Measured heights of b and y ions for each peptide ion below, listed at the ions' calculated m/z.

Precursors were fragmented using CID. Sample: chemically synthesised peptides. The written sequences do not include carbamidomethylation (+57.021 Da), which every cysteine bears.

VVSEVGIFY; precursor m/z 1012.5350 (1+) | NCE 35
(684.393,999) = b7
(831.461,749) = b8
(571.309,140) = b6
(598.324,110) = y5
(814.398,110) = y7
(514.287,100) = b5
(415.219,70) = b4
(329.150,40) = y2
(727.366,40) = y6

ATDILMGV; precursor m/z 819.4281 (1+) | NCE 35
(645.328,999) = b6
(702.349,629) = b7
(514.287,440) = b5
(419.232,80) = y4
(532.316,60) = y5
(401.203,40) = b4
(288.119,20) = b3
(647.343,10) = y6

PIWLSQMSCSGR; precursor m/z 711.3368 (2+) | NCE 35
(912.366,999) = y8
(1211.530,569) = y10
(566.235,390) = y5
(1025.450,390) = y9
(697.276,360) = y6
(606.268,330) = y10^2
(397.223,300) = b3
(825.334,290) = y7
(510.307,280) = b4
(597.340,240) = b5
(856.439,190) = b7
(479.203,160) = y4
(943.471,80) = b8
(725.398,70) = b6
(662.810,60) = y11^2
(319.172,50) = y3
(211.144,40) = b2
(1103.501,40) = b9
(1247.555,40) = b11
(1190.533,30) = b10
(232.140,20) = y2
(1324.614,20) = y11
(456.687,10) = y8^2

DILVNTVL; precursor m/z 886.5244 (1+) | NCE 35
(755.430,999) = b7
(656.361,140) = b6
(771.497,60) = y7
(441.271,50) = b4
(555.314,50) = b5
(545.329,30) = y5
(658.413,30) = y6
(342.202,20) = b3
(446.261,20) = y4

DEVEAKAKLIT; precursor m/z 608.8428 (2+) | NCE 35
(549.314,999) = b10^2
(245.077,893) = b2
(486.808,694) = y9^2
(551.329,482) = y10^2
(744.498,447) = y7
(873.540,400) = y8
(984.536,388) = b9
(344.145,341) = b3
(871.452,282) = b8
(673.461,247) = y6
(492.772,235) = b9^2
(545.366,235) = y5
(473.188,200) = b4
(544.225,165) = b5
(474.329,141) = y4
(743.357,141) = b7
(972.609,106) = y9
(233.150,94) = y2
(1097.620,71) = b10
(372.753,59) = y7^2
(672.320,59) = b6
(437.274,47) = y8^2
(346.234,24) = y3
(436.230,24) = b8^2

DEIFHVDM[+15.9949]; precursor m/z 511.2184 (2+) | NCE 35
(777.360,999) = y6
(664.276,909) = y5
(245.077,599) = b2
(358.161,290) = b3
(856.384,270) = b7
(741.357,220) = b6
(281.080,150) = y2
(389.184,140) = y6^2
(380.149,130) = y3
(642.288,110) = b5
(166.053,80) = y1
(517.208,60) = y4
(428.695,20) = b7^2
(505.229,20) = b4

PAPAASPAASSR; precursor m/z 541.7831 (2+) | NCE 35
(457.738,999) = y10^2
(914.469,170) = y10
(588.310,80) = y6
(675.342,80) = y7
(495.256,60) = b6
(493.257,50) = y11^2
(746.379,50) = y8
(408.224,40) = b5
(169.097,20) = b2
(337.187,20) = b4
(817.416,20) = y9

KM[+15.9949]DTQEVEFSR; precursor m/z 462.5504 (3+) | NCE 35
(538.262,999) = y4
(424.695,889) = b7^2
(409.219,500) = y3
(749.313,350) = b6
(489.216,340) = b8^2
(375.160,270) = b6^2
(319.169,200) = y5^2
(629.274,190) = y10^2
(637.330,190) = y5
(620.271,140) = b5
(262.151,100) = y2
(310.639,100) = b5^2
(766.373,80) = y6
(562.750,70) = b9^2
(383.690,60) = y6^2
(848.382,60) = b7
(269.635,50) = y4^2
(175.119,40) = y1
(391.165,30) = b3
(492.212,30) = b4
(606.266,30) = b10^2
(276.138,20) = b2
(447.719,10) = y7^2
(498.243,10) = y8^2
(555.757,10) = y9^2

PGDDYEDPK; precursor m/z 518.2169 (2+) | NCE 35
(792.268,999) = b7
(244.166,460) = y2
(385.135,60) = b4
(651.298,50) = y5
(244.621,30) = y4^2
(677.241,20) = b6
(938.374,20) = y8
(270.108,10) = b3
(488.235,10) = y4
(881.352,10) = y7

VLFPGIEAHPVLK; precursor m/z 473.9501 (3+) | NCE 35
(604.345,999) = y11^2
(531.293,230) = b10^2
(213.160,110) = b2
(660.887,70) = y12^2
(360.228,40) = b3

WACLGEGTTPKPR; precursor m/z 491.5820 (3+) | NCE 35
(608.311,999) = y11^2
(471.754,689) = y9^2
(528.296,639) = y10^2
(643.830,639) = y12^2
(378.722,190) = y7^2
(258.124,150) = b2
(418.154,110) = b3
(497.319,90) = y4
(443.243,50) = y8^2
(531.238,50) = b4
(299.687,40) = y5^2
(249.163,30) = y4^2
(272.172,30) = y2
(400.267,20) = y3
(598.367,20) = y5
(756.436,20) = y7
(942.500,20) = y9
(717.302,10) = b6

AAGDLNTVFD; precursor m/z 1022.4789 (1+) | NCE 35
(742.373,999) = b8
(889.441,500) = b9
(643.305,135) = b7
(542.257,122) = b6
(428.214,54) = b5
(708.356,54) = y6
(315.130,40) = b4
(880.405,40) = y8
(595.272,27) = y5
(951.442,27) = y9

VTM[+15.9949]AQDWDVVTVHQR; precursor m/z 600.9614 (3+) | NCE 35
(800.880,999) = y13^2
(727.363,639) = y12^2
(691.844,220) = y11^2
(627.815,160) = y10^2
(851.404,160) = y14^2
(419.196,100) = b4
(640.353,100) = y5
(570.301,90) = y9^2
(953.516,90) = y8
(440.236,80) = y3
(201.123,50) = b2
(739.421,50) = y6
(220.622,40) = y3^2
(539.305,40) = y4
(547.254,40) = b5
(963.388,40) = b8
(303.178,30) = y2
(370.214,30) = y6^2
(662.281,30) = b6
(320.680,20) = y5^2
(348.159,20) = b3
(749.853,20) = b13^2
(838.489,20) = y7
(813.883,10) = b14^2
(1062.456,10) = b9